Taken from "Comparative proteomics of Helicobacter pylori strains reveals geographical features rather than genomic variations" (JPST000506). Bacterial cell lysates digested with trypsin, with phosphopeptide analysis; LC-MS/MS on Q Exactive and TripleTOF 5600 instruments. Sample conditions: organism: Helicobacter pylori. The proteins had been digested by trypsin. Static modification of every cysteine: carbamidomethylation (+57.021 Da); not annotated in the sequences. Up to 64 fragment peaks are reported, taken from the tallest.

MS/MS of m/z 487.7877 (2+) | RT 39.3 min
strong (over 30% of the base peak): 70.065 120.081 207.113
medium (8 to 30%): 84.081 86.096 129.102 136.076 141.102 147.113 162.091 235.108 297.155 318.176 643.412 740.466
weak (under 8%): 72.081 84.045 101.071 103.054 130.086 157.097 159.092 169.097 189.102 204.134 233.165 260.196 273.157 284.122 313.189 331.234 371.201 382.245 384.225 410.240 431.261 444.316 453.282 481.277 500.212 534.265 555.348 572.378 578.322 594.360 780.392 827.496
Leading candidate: FSPAQLALK - 99%
Theoretical neutral mass: 973.5597 Da | Mass error: +1.2 ppm | Backbone bonds with an ion: 8 of 8 | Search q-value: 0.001 | Source protein: Fructose-bisphosphate aldolase (fba, P56109) | Position in protein: 283-291 | Neutral mass: 973.561 Da | Cleavage: one end was not made by the enzyme | Order not fixed by the main ion series: none
Peaks accounted for:
F immonium	120.081
P immonium	70.065
a2	207.113
L/I immonium	86.096
K-NH3 immonium	84.081
y7	740.466
y6	643.412
y1-H2O	129.102
b2	235.108
internal-PAQ	297.155
internal-PA-CO	141.102
y1	147.113
internal-PAQLA	481.277
y1-NH3	130.086
internal-PA	169.097
y5	572.378
internal-PAQL	410.240
Q immonium	101.071
y4	444.316
y2	260.196
y3	331.234
internal-AQL	313.189
Q-NH3 immonium	84.045
internal-PAQLAL	594.360
y8	827.496
y5-NH3	555.348
internal-AQLA	384.225